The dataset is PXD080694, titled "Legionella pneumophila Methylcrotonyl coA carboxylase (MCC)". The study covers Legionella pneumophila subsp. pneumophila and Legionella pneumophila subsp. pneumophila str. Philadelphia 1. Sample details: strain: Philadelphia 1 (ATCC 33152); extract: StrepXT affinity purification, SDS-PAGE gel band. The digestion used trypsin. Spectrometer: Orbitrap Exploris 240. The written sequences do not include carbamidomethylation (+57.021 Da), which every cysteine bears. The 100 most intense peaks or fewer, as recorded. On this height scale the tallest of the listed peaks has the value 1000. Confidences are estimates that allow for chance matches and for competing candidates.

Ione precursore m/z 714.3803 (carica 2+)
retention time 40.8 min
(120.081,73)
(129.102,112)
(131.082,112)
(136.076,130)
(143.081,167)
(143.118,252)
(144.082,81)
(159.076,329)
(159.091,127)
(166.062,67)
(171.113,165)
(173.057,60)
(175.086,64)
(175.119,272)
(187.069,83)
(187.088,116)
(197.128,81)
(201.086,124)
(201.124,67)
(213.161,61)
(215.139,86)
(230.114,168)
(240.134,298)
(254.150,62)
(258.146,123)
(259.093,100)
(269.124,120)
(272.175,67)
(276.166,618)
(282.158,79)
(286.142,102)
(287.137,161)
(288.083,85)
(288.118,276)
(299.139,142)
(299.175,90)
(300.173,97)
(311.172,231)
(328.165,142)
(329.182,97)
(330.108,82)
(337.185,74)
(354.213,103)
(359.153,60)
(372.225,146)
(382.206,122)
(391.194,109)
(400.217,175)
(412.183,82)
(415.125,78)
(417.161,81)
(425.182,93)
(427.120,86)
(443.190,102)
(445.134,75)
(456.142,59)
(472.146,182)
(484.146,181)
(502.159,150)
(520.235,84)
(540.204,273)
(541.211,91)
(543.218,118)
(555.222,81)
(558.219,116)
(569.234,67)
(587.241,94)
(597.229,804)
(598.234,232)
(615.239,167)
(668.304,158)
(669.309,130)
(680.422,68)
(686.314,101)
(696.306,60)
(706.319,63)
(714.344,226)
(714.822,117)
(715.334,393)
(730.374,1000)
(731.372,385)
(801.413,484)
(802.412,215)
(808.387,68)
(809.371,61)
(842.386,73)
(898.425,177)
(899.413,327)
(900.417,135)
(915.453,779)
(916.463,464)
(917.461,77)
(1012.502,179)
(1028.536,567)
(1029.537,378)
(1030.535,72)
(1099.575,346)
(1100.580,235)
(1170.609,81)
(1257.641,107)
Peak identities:
mz,ion
175.119,y1
276.166,y2
391.194,y3
520.235,y4
730.374,y6
801.413,y7
915.453,y8
1028.536,y9
1099.575,y10
1170.609,y11
1257.641,y12
171.113,b2
258.146,b3
329.182,b4
400.217,b5
898.425,y8-NH3
240.134,b3-H2O
311.172,b4-H2O
382.206,b5-H2O
143.118,a2
372.225,a5
131.082,int SA-CO
143.081,int AA
159.076,int SA
201.124,int LS
230.114,int SAA
731.372,y6 isotope
802.412,y7 isotope
916.463,y8 isotope
917.461,y8 2nd isotope
1029.537,y9 isotope
1030.535,y9 2nd isotope
1100.580,y10 isotope
Leading candidate: GLSAALNAPIEDTR
Estimated probability: 99%
Precursor mass error: +3.1 ppm | Cleavages seen: 11 of 13 | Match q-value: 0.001 | Protein match: Propionyl CoA carboxylase beta subunit (lpg1827, Q5ZUH1) | Peptide ends: one end was not made by the enzyme | Residues the ladder does not order: G1-L2, P9-I10